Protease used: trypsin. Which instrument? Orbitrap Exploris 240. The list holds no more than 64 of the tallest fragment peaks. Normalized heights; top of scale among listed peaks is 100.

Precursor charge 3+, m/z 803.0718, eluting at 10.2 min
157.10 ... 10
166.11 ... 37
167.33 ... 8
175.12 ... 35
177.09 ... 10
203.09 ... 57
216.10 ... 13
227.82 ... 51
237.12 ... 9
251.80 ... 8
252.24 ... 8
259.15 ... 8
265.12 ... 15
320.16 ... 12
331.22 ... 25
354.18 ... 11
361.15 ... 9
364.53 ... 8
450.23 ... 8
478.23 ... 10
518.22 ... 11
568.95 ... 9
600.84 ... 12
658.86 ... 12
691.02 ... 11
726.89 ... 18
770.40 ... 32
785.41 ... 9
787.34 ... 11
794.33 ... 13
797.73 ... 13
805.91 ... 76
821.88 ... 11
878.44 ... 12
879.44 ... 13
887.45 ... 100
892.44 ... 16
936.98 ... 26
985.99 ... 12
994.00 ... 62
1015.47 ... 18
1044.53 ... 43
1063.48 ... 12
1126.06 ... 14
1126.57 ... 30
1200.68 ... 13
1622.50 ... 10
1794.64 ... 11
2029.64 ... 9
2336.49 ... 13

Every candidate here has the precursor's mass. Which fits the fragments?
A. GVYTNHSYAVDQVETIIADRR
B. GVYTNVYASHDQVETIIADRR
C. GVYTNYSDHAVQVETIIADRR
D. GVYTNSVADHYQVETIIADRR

B - GVYTNVYASHDQVETIIADRR. The matched b and y ions number 12 for A, 16 for B, 12 for C and 12 for D.

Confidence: firm, 99%
Peaks accounted for: 157.10 is b2, 166.11 is y2(2+), 175.12 is y1, 216.10 is int. TN, 237.12 is int. YT-28, 259.15 is y4(2+), 265.12 is int. YT, 320.16 is b3, 331.22 is y2, 478.23 is int. VYTN, 518.22 is b5-17, 600.84 is y10(2+), 726.89 is y12(2+), 770.40 is y13(2+), 805.91 is y14(2+), 878.44 is y15-18(2+), 887.45 is y15(2+), 936.98 is y16(2+), 994.00 is y17(2+), 1044.53 is y18(2+), 1126.06 is y19(2+), 1126.57 is y19(2+) iso1, 1200.68 is y10